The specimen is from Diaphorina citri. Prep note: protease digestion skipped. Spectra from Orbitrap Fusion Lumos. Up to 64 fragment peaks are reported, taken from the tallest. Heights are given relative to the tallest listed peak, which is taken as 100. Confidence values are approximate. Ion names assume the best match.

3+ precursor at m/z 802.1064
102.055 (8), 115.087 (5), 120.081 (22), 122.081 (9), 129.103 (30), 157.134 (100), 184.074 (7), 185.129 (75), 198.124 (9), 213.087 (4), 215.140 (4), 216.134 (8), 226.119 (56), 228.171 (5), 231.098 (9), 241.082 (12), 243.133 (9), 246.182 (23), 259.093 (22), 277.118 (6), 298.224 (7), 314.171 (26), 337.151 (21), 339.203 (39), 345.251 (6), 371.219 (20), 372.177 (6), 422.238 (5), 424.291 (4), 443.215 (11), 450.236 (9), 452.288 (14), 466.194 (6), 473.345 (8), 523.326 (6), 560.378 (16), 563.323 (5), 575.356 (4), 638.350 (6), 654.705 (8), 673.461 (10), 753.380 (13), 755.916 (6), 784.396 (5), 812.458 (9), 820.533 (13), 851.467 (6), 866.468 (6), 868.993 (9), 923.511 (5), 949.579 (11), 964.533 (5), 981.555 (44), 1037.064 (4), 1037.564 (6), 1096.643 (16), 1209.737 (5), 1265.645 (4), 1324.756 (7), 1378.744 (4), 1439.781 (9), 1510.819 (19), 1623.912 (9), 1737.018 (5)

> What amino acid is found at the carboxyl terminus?
Valine, written V.

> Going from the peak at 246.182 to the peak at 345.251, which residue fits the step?
The two peaks differ by 99.069; this matches valine (V), residue mass 99.068.

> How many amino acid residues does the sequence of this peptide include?
The peptide is 21 residues long.

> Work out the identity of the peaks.
157.13  a2
185.13  b2
226.12  int PQ
981.56  y17 2+
339.20  int PQL
314.17  b3
246.18  y2
259.09  int EE
120.08  immonium F
1510.82  y13
560.38  y5
1096.64  y9
452.29  int PQLL
820.53  y7
241.08  int EE-H2O
443.22  b4
949.58  y8
673.46  y6
1623.91  y14
1439.78  y12
231.10  int EE-CO
198.12  int PQ-CO
812.46  y14 2+
243.13  int LE
868.99  y15 2+
216.13  int SK
102.06  immonium E
473.35  y4
1324.76  y11
345.25  y3
277.12  int FE
1037.56  y18-NH3 2+
523.33  int PQLLA
755.92  y13 2+
638.35  int PQLLAD
372.18  int LEE
228.17  y2-H2O
1209.74  y10
215.14  int LE-CO
1037.06  y18-H2O 2+

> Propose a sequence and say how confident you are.
1. ALEEPQLLADDIFEFLSKVKV, near certain

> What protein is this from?
microsomal epoxide hydrolase (LOC103512380, A0A1S4EFE4), residues 434 to 454.